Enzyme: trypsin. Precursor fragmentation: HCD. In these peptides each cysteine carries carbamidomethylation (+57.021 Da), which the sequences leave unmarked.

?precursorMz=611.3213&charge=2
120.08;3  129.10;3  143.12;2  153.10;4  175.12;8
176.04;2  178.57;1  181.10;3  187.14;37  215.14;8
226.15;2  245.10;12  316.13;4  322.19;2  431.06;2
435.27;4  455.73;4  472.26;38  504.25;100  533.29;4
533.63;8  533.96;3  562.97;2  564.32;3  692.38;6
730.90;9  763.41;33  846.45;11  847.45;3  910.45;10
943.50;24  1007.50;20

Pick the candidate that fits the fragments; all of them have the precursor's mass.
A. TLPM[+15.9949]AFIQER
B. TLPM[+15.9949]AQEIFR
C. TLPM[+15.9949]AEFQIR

TLPM[+15.9949]AQEIFR, candidate B. Matched b and y ion counts: 8 for A, 11 for B and 8 for C.

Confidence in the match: high
Fragment assignments: imm F 120.08, y1+ 175.12, a2+ 187.14, b2+ 215.14, int. PM[+15.9949] 245.10, int. PM[+15.9949]A 316.13, y2+ 322.19, y3+ 435.27, y7++ 455.73, y8-CH4SO++ 472.26, y8++ 504.25, y4+ 564.32, y5+ 692.38, y6+ 763.41, y7-CH4SO+ 846.45, y7+ 910.45, y8-CH4SO+ 943.50, y8+ 1007.50